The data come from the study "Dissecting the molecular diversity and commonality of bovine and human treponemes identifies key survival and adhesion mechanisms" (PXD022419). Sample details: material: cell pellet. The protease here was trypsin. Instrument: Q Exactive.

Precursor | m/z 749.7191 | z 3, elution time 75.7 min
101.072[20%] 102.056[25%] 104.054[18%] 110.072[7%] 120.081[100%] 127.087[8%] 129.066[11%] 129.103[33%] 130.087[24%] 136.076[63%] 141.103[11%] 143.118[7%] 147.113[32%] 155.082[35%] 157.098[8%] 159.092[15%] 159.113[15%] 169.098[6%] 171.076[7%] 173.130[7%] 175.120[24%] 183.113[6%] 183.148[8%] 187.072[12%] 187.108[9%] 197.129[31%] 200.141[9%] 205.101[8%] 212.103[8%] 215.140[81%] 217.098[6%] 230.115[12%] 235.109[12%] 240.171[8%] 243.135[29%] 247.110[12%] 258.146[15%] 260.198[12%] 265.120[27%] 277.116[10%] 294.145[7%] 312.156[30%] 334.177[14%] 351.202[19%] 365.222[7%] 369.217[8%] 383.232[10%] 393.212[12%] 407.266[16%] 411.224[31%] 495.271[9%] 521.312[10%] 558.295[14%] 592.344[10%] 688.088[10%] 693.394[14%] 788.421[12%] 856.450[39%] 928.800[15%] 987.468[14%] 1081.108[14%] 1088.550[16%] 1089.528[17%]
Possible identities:
1) EISVFSTQPGLTMYTANFLK 90%
Modifications: none
Molecular formula: C103H159N23O31S
Mass error: +2.7 ppm
Intensity explained: 69%
Precursor neutral mass: 2246.135 Da
Labelled peaks: {"101.07": "imm. Q", "102.06": "a1", "104.05": "imm. M", "120.08": "imm. F", "127.09": "int. PG-CO", "129.10": "y1-H2O", "130.09": "y1-NH3", "136.08": "imm. Y", "147.11": "y1", "155.08": "int. PG", "159.11": "int. SV-CO", "169.10": "int. SV-H2O", "187.11": "int. SV", "212.10": "int. TQ-H2O", "215.14": "a2", "217.10": "int. FS-H2O", "230.12": "int. TQ", "235.11": "int. FS", "243.14": "b2", "247.11": "int. YT-H2O", "260.20": "y2", "265.12": "int. YT", "312.16": "b3-H2O", "334.18": "int. SVF", "369.22": "int. PGLT", "407.27": "y3", "411.22": "b4-H2O", "521.31": "y4", "558.30": "b5-H2O", "592.34": "y5", "693.39": "y6", "856.45": "y7", "1088.55": "y9"}